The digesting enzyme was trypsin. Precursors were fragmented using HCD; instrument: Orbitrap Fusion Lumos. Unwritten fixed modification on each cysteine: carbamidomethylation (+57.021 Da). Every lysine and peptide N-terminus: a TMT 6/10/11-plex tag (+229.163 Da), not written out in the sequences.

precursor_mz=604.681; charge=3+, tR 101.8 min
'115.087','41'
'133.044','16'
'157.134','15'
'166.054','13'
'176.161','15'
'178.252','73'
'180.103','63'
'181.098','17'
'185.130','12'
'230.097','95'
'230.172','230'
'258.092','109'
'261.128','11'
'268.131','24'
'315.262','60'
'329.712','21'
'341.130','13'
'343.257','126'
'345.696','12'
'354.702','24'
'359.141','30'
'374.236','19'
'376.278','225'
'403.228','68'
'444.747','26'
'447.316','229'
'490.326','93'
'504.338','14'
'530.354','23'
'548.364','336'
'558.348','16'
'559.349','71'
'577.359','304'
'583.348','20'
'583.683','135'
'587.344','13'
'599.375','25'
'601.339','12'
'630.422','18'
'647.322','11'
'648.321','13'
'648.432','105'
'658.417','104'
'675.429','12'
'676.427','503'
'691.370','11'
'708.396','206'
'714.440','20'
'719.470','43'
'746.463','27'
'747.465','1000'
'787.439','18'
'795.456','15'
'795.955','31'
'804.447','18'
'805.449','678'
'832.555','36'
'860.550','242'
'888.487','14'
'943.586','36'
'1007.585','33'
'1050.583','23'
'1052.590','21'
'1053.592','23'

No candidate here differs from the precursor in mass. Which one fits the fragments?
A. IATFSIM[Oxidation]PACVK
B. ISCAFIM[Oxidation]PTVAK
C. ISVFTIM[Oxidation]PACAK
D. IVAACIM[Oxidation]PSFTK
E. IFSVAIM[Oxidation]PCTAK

Choice E (IFSVAIM[Oxidation]PCTAK). Matches among the b and y ions: 2 for A, 3 for B, 4 for C, 2 for D and 14 for E.

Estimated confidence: near certain
Peaks accounted for: 376.278 y1, 447.316 y2, 548.364 y3, 708.396 y4, 354.702 y4^2, 805.449 y5, 403.228 y5^2, 343.257 b1, 490.326 b2, 577.359 b3, 676.427 b4, 747.465 b5, 860.550 b6, 1007.585 b7, 530.354 y3-H2O, 691.370 y4-NH3, 345.696 y4-H2O^2, 787.439 y5-H2O, 888.487 y6-CH4SO, 559.349 b3-H2O, 658.417 b4-H2O, 943.586 b7-CH4SO, 315.262 a1, 648.432 a4, 719.470 a5, 832.555 a6, 583.348 p-CH4SO^3, 157.134 int. AI-CO, 185.130 int. AI, 230.097 int. PC-CO, 258.092 int. PC, 261.128 int. IM[Oxidation], 341.130 int. PCT-H2O, 359.141 int. PCT, 133.044 imm(C(cam)), 230.172 whole tag